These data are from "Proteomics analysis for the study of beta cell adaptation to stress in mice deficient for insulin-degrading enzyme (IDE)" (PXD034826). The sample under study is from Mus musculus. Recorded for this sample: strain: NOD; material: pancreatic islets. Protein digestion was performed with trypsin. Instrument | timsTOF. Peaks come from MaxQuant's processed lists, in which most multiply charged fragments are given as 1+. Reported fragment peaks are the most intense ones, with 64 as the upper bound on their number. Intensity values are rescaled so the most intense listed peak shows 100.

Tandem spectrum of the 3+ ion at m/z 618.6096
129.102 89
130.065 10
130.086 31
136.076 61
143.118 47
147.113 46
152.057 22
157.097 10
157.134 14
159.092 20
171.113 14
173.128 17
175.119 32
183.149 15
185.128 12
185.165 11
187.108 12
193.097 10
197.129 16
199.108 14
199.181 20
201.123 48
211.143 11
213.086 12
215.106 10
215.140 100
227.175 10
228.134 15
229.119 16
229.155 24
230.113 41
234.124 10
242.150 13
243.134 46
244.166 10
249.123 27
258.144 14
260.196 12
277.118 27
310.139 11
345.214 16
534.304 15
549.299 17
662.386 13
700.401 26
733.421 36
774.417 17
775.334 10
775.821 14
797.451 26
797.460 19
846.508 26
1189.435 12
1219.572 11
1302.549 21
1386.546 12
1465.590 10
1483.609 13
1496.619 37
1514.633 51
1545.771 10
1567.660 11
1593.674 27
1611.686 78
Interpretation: IEPPDTGLYYDEYLK, carrying a calcium ion in place of two protons (+37.947 Da) at an undetermined site (uncertain, 40%)
Measured neutral mass: 1852.807 Da
Peak identities:
a2: 215.14
y1-H2O: 129.10
y13: 1611.69
imm Y: 136.08
y12: 1514.63
y1: 147.11
b2: 243.13
y12-H2O: 1496.62
y1-NH3: 130.09
y13-H2O: 1593.67
y10: 1302.55
y2: 260.20
int. PPD: 310.14